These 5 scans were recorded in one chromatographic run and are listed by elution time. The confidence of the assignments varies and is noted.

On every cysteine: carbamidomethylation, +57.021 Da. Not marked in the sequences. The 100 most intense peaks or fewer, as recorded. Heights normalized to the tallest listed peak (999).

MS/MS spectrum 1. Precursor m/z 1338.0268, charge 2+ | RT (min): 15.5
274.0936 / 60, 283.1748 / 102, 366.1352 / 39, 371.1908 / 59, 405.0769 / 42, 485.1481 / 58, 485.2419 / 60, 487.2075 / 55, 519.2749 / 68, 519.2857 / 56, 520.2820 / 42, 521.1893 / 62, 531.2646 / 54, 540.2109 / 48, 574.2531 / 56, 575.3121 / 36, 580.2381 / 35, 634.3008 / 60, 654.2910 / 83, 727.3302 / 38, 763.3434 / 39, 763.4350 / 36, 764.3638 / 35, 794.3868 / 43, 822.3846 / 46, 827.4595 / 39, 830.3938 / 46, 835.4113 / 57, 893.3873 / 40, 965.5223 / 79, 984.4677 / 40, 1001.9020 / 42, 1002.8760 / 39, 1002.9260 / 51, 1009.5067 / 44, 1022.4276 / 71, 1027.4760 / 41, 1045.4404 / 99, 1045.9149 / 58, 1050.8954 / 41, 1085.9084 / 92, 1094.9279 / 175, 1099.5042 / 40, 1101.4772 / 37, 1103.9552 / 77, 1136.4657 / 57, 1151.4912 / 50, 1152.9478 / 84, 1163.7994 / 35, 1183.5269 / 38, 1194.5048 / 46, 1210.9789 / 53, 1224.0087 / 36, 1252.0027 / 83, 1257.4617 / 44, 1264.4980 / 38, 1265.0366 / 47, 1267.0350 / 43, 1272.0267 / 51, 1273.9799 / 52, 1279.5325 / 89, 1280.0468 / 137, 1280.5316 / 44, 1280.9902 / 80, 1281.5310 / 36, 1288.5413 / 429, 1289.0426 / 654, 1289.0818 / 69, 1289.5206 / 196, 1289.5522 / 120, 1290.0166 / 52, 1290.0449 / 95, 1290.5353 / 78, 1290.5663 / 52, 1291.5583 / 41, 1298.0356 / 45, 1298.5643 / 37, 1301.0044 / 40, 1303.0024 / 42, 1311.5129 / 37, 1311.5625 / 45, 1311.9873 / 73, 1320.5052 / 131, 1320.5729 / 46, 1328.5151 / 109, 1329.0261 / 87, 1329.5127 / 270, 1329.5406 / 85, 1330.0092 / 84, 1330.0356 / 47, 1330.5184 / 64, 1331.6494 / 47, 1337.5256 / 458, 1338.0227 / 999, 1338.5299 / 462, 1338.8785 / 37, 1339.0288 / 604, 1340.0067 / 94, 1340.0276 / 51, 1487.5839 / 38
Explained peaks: 519.2749: y4; 634.3008: y5 +D; 763.3434: y6 +E; 1136.4657: y9 +DEE; 1050.8954: y17(2+); 1252.0027: y21(2+); 487.2075: b5; 574.2531: b6 +S; 984.4677: b10; 1099.5042: b11 +D; 1264.4980: b22(2+); 1001.9020: y17-H3PO4(2+); 1045.4404: y18-H3PO4(2+); 1085.9084: y18-NH3(2+); 1311.5625: b13-H3PO4; 1288.5413: parent-H3PO4(2+); 1328.5151: parent-H2O(2+); 1337.5256: parent(2+); 283.1748: int. PGK; 520.2820: y4 iso1; 1289.0426: parent-H3PO4(2+) iso1; 1289.5522: parent-H3PO4(2+) iso2; 1290.0449: parent-H3PO4(2+) iso3; 1329.0261: parent-H2O(2+) iso1; 1338.0227: parent(2+) iso1; 1338.5299: parent(2+) iso2; 1339.0288: parent(2+) iso3
Candidate: NGSLDSPGKQDT[Phospho]EEDEEEDEKDK at M+1
Conf.: almost certain
Formula: C102H161N28O54P | Organism: Homo sapiens | Residues whose order the peaks leave open: N1-G2, S3-D5, P7-Q10, T12-E14, D15-E17, E20-D22

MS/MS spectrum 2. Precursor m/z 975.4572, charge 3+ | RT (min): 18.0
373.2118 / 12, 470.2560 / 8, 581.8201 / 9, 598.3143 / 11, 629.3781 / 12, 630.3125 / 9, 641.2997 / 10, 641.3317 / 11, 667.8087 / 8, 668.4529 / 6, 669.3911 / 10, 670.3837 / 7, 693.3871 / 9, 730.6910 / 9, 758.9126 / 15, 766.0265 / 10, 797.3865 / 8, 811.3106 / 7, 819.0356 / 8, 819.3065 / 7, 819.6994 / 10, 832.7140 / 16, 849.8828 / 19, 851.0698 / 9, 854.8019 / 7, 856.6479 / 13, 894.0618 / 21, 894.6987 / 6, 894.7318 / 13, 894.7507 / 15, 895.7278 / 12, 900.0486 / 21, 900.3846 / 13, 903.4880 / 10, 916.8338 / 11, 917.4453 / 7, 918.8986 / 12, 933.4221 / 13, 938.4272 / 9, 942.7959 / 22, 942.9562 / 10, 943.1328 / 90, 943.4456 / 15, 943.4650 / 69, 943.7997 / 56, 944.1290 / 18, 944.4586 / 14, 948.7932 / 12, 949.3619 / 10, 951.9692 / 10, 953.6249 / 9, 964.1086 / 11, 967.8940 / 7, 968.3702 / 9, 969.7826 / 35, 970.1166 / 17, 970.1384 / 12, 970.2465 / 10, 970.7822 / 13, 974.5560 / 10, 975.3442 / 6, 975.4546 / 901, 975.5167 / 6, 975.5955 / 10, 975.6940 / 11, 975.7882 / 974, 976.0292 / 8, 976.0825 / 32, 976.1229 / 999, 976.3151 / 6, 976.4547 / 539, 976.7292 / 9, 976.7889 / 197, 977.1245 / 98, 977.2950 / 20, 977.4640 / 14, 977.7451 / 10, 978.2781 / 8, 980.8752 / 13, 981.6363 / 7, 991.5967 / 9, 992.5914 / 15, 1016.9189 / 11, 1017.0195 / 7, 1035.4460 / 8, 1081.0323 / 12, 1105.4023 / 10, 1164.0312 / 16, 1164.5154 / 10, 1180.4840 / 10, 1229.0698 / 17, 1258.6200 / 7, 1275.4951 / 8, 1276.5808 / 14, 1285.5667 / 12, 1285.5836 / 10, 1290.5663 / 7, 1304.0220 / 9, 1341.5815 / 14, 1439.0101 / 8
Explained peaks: 373.2118: y3 +PEK; 669.3911: y6 +PAK; 991.5967: y9 +PPK; 693.3871: y12(2+) +EKH; 1164.0312: y19(2+); 1285.5667: y21(2+) +DQ; 470.2560: b4; 598.3143: b5 +Q; 1276.5808: b21(2+); 942.9562: y16-NH3(2+); 849.8828: b14-H3PO4(2+); 942.7959: parent-H3PO4(3+); 969.7826: parent-NH3(3+); 975.4546: parent(3+); 970.1166: parent-NH3(3+) iso1
Candidate: LIQDQS[Phospho]EEEEEEEKHPPKPAKPEK
Conf.: about even

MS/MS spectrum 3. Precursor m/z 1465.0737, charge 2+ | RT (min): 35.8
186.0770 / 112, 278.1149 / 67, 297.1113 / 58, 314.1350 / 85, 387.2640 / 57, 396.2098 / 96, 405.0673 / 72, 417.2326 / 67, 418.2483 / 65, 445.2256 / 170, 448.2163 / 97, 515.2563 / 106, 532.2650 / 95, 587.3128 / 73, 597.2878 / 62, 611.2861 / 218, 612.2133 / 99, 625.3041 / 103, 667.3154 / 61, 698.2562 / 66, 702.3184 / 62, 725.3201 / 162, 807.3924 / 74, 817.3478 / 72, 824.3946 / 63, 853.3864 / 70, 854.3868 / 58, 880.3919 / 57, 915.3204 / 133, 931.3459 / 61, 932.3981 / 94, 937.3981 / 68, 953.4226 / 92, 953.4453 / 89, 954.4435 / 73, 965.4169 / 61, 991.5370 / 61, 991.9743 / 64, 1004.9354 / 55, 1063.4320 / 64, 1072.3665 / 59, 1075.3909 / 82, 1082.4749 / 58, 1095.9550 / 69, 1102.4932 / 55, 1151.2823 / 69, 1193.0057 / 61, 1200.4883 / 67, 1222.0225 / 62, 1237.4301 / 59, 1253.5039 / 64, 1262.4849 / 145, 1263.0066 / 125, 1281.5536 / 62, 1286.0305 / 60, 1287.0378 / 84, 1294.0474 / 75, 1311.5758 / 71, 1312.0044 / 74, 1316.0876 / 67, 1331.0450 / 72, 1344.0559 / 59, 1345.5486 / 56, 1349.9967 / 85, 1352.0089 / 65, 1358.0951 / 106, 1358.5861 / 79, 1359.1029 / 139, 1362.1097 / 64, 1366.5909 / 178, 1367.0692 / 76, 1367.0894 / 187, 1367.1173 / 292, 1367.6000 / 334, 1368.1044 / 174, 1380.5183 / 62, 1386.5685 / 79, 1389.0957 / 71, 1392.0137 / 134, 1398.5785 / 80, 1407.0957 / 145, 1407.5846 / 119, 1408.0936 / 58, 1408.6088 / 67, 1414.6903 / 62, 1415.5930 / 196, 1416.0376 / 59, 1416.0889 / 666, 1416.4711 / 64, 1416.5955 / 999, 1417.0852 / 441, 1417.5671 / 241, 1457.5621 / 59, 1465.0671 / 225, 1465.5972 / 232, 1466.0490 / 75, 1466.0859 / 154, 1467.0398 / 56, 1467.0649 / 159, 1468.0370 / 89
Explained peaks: 448.2163: y3 +WDK; 611.2861: y4 +Y; 725.3201: y5 +N; 824.3946: y6 +V; 953.4453: y7 +E; 445.2256: b4; 532.2650: b5 +S; 915.3204: b8 +TS[Phospho]D; 702.3184: b7-H3PO4; 817.3478: b8-H3PO4; 932.3981: b9-H3PO4; 417.2326: a4; 1415.5930: parent-H3PO4(2+); 954.4435: y7 iso1; 1416.0889: parent-H3PO4(2+) iso1; 1416.5955: parent-H3PO4(2+) iso2; 1417.0852: parent-H3PO4(2+) iso3
Candidate: IGHHSTS[Phospho]DDSSAYRS[Phospho]VDEVNYWDK at M+1
Conf.: less likely
Runners-up: IGHHSTS[Phospho]DDS[Phospho]SAYRSVDEVNYWDK at M+1 [less likely]; IGHHSTS[Phospho]DDSSAY[Phospho]RSVDEVNYWDK at M+1 [less likely]; IGHHSTS[Phospho]DDSS[Phospho]AYRSVDEVNYWDK at M+1 [less likely]

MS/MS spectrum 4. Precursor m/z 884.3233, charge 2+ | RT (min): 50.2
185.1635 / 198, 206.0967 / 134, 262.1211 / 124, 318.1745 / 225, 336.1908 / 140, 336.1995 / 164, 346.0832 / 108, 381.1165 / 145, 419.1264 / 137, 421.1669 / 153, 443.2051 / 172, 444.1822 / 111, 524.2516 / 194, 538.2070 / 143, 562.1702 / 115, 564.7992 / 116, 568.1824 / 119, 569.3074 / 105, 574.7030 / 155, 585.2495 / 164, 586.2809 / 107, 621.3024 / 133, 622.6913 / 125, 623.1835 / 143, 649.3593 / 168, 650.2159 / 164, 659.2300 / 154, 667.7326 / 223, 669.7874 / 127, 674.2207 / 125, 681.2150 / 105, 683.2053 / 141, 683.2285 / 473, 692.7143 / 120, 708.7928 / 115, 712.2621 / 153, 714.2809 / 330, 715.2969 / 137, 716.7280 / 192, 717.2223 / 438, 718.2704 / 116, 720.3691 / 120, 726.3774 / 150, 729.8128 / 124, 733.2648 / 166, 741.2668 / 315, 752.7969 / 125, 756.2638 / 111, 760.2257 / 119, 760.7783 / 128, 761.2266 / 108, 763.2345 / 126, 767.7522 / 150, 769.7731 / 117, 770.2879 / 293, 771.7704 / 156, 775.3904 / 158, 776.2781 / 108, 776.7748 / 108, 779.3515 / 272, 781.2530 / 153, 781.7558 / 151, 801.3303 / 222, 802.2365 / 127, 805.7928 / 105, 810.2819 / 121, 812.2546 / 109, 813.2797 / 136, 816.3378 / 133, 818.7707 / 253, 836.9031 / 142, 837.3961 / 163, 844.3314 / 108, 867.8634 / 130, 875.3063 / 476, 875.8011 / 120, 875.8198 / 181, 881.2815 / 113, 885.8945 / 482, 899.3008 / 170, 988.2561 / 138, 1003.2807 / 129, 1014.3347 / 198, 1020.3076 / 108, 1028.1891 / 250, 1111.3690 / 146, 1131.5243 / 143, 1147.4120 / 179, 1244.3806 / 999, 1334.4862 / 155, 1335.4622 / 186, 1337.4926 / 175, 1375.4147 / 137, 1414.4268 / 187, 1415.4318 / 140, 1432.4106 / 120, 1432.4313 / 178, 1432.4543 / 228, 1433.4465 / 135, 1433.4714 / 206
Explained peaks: 336.1908: y3 +FGL; 524.2516: y5 +MG; 683.2285: b5; 899.3008: b7 +ES; 1014.3347: b8 +D; 1244.3806: b10 +DD; 622.6913: b10(2+); 1375.4147: b11 +M; 1432.4543: b12 +G; 716.7280: b12(2+); 818.7707: b14(2+) +FG; 585.2495: b5-H3PO4; 714.2809: b6-H3PO4; 801.3303: b7-H3PO4; 881.2815: b7-H2O; 1334.4862: b12-H3PO4; 1414.4268: b12-H2O; 667.7326: b12-H3PO4(2+); 741.2668: b13-H3PO4(2+); 781.2530: b13-H2O(2+); 769.7731: b14-H3PO4(2+); 875.3063: parent-H2O(2+); 781.7558: b13-H2O(2+) iso1; 875.8011: parent-H2O(2+) iso1; 1415.4318: b12-H2O iso1; 1433.4465: b12 iso1
Candidate: KEES[Phospho]EESDDDMGFGL
Conf.: almost certain
Formula: C68H103N16O35PS | Specificity: one end was not made by the enzyme | Residues whose order the peaks leave open: K1-E5, E6-S7, F13-G14

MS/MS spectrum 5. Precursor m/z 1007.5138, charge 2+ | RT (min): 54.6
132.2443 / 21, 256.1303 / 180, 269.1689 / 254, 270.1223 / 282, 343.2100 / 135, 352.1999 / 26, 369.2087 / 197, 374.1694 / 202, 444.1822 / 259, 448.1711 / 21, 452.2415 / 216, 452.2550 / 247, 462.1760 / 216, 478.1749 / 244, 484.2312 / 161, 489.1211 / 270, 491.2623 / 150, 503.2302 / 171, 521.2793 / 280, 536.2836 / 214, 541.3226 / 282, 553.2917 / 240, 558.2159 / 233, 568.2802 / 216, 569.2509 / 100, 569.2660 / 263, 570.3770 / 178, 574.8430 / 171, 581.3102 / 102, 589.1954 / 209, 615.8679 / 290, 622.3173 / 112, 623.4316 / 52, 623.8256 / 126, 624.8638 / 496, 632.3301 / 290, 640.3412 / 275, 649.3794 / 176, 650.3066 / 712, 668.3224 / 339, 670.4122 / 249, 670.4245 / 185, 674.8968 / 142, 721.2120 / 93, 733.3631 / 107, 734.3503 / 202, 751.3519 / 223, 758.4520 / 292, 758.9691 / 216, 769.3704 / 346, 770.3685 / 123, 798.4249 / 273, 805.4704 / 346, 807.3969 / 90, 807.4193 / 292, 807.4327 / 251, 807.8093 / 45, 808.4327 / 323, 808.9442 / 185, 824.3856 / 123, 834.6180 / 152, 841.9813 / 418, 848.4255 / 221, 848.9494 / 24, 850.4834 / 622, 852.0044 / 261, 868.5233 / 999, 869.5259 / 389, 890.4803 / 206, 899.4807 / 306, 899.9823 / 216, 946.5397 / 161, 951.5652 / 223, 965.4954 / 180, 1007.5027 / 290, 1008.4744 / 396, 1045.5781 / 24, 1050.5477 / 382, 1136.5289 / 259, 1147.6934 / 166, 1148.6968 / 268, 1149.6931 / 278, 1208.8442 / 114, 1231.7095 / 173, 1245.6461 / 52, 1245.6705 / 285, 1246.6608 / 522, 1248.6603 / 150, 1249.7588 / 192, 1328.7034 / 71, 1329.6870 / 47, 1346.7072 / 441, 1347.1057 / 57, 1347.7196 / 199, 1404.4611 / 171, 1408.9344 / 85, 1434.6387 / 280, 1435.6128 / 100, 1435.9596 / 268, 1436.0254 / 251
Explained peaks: 343.2100: y3 +APR; 670.4245: y6 +TLI; 868.5233: y8 +PT; 1245.6705: y11 +PVT[Phospho]; 1346.7072: y12 +T; 807.4327: y15(2+) +PAV; 899.4807: y17(2+) +PS; 569.2509: b6; 668.3224: b7 +V; 769.3704: b8 +T; 965.4954: b10 +PV; 951.5652: y9-H3PO4; 1147.6934: y11-H3PO4; 1328.7034: y12-H2O; 1329.6870: y12-NH3; 624.8638: y12-H3PO4(2+); 758.4520: y15-H3PO4(2+); 798.4249: y15-H2O(2+); 850.4834: y17-H3PO4(2+); 890.4803: y17-H2O(2+); 650.3066: b7-H2O; 751.3519: b8-H2O; 848.4255: b9-H2O; 256.1303: int. SPA; 770.3685: b8 iso1; 869.5259: y8 iso1; 899.9823: y17(2+) iso1; 1347.7196: y12 iso1
Candidate: SEPSPAVTPVT[Phospho]PTTLIAPR
Conf.: almost certain
Formula: C86H145N22O31P | Organism: Homo sapiens | Specificity: one end was not made by the enzyme | Residues whose order the peaks leave open: S1-E2, P3-S4, P5-A6, P9-V10, P12-T13, T14-I16, A17-R19

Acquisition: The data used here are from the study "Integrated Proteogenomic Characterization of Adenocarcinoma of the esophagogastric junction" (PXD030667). organism=Homo sapiens. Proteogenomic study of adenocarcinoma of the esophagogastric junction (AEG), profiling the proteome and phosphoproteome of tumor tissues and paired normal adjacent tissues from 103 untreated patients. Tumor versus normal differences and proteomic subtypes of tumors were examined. Enzymatic digestion was performed using trypsin. Instrument of acquisition: autoflex.